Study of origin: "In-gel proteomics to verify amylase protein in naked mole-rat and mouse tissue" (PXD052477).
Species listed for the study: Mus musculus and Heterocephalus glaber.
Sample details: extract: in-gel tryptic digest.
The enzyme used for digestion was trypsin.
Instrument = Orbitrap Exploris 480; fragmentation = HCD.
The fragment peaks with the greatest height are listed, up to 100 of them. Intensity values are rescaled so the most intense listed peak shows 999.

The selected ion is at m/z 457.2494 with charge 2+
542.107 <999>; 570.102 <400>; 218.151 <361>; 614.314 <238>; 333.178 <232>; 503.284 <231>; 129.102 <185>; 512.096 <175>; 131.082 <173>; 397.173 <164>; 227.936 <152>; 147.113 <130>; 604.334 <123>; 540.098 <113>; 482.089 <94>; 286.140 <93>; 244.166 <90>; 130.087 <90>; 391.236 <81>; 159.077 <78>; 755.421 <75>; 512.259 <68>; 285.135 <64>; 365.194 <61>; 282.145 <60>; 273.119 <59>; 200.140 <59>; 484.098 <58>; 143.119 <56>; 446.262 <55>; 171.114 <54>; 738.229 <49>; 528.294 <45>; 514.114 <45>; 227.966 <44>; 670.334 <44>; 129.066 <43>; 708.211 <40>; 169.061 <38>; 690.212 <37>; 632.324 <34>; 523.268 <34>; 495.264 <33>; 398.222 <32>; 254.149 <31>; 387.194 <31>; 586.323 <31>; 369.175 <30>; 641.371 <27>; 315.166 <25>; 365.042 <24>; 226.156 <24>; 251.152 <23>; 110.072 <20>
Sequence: SANLHFPK, 0.99
Modifications: none | Elemental formula: C42H64N12O11 | Calculated mass: 912.4818 Da | Error: +2.7 ppm | Share of listed intensity explained: 21% | Backbone bonds with an ion: 6 of 7 | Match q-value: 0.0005 | Source protein: Alpha-1-antiproteinase S (LOC101717359, G5B496) | Taxon: Heterocephalus glaber | Observed mass: 912.484 Da | Cleavage: one end was not made by the enzyme | Residues the ladder does not order: S1-A2
Peak labels: 129.102 y1-H2O, 131.082 a2, 147.113 y1, 244.166 y2, 130.087 y1-NH3, 391.236 y3, 159.077 b2, 755.421 y6, 273.119 b3, 528.294 y4, 670.334 b6, 523.268 b5, 369.175 b4-NH3, 641.371 y5, 226.156 y2-H2O, 110.072 Imm-H